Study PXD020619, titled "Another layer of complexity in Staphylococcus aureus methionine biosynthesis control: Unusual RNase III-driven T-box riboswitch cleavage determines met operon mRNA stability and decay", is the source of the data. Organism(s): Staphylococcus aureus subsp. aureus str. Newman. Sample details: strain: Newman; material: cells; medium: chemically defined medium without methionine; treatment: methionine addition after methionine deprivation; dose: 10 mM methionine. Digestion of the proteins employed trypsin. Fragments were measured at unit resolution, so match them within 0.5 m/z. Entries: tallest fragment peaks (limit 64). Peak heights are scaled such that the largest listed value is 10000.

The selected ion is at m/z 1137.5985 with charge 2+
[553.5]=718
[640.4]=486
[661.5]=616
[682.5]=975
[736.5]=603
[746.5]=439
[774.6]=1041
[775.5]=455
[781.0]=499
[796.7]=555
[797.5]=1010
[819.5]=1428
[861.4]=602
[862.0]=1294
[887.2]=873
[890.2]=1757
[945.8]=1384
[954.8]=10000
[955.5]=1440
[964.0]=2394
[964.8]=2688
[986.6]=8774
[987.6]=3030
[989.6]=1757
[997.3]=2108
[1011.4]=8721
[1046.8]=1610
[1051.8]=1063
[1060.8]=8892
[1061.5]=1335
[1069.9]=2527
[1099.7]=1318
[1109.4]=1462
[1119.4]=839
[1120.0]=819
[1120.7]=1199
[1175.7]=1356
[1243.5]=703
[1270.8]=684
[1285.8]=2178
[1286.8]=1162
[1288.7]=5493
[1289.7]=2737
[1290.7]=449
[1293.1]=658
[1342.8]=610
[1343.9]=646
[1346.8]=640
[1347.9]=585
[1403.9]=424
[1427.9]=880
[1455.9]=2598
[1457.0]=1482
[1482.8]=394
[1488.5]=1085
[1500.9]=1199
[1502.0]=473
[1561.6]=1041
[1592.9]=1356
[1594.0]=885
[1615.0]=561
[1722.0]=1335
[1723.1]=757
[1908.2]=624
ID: AFEFR(+10.01)LPDIGEGIHEGEIVK(+8.01)
Confidence: confident
Chemical formula: C91[13C]12H158N20[15N]6O31
Precursor error: +0.6 ppm
Share of listed intensity explained: 70%
Neutral mass: 2273.182 Da
Stretches of unproven order: A1-E3, F4-R5, G10-E11, G16-E17
Peaks accounted for: y5 (553.5); b5 (661.5); y6 (682.5); a6 (746.5); b6 (774.6); b6 iso1 (775.5); y7 (819.5); b15++ (861.4); b17++ (954.8); y17++ (964.0); b8 (986.6); b8 iso1 (987.6); y9 (989.6); b18++ (1011.4); b19++ (1060.8); b9 (1099.7); y11 (1175.7); y12-H2O (1270.8); b11 (1285.8); b11 iso1 (1286.8); y12 (1288.7); y12 iso1 (1289.7); b12 (1342.8); y13 (1403.9); b13 (1455.9); b13 iso1 (1457.0); y14-H2O (1482.8); y14 (1500.9); y14 iso1 (1502.0); b14 (1592.9); b14 iso1 (1594.0); b15 (1722.0); b15 iso1 (1723.1); b17 (1908.2)